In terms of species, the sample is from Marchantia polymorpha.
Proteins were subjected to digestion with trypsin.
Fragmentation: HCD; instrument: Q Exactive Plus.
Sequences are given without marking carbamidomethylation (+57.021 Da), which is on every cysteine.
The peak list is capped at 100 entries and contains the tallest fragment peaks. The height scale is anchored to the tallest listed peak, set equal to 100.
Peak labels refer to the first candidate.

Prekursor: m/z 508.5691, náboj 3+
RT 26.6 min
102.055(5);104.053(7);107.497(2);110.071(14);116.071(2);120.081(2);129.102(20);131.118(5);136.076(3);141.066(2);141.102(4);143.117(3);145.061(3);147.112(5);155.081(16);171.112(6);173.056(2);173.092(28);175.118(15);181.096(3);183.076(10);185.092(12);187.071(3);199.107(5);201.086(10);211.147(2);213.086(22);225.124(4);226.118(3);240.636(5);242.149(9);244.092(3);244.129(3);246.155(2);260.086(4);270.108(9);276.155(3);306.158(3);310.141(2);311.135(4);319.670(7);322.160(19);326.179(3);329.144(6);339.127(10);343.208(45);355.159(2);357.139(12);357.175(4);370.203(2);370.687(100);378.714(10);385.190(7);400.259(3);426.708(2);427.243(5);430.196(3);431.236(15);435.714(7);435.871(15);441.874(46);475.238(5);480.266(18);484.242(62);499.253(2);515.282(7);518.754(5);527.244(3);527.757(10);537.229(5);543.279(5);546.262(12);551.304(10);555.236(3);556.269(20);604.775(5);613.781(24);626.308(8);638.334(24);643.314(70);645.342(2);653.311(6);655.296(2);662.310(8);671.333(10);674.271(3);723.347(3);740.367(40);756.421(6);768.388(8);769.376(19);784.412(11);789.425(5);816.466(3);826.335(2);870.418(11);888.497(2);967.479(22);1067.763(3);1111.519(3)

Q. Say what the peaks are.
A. 175.118 (y1 +R) | 246.155 (y2 +A) | 343.208 (y3 +P) | 480.266 (y4 +H) | 240.636 (y4^2) | 551.304 (y5 +A) | 276.155 (y5^2) | 638.334 (y6 +S) | 319.670 (y6^2) | 769.376 (y7 +M) | 385.190 (y7^2) | 870.418 (y8 +T) | 435.714 (y8^2) | 967.479 (y9 +P) | 484.242 (y9^2) | 527.757 (y10^2 +S) | 1111.519 (y11 +G) | 556.269 (y11^2) | 613.781 (y12^2 +D) | 662.310 (y13^2 +P) | 441.874 (y13^3) | 201.086 (b2 +EA) | 326.179 (y3-NH3) | 426.708 (y8-H2O^2) | 475.238 (y9-H2O^2) | 518.754 (y10-H2O^2) | 604.775 (y12-H2O^2) | 183.076 (b2-H2O) | 102.055 (a1) | 173.092 (a2) | 260.086 (internal DGS) | 270.108 (internal PDG) | 306.158 (internal AHP) | 357.139 (internal PDGS) | 555.236 (internal PDGSPT) | 104.053 (M immonium) | 110.071 (H immonium)

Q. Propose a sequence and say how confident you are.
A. EAPDGSPTMSAHPAR
Confidence: 0.99
Could also be: none found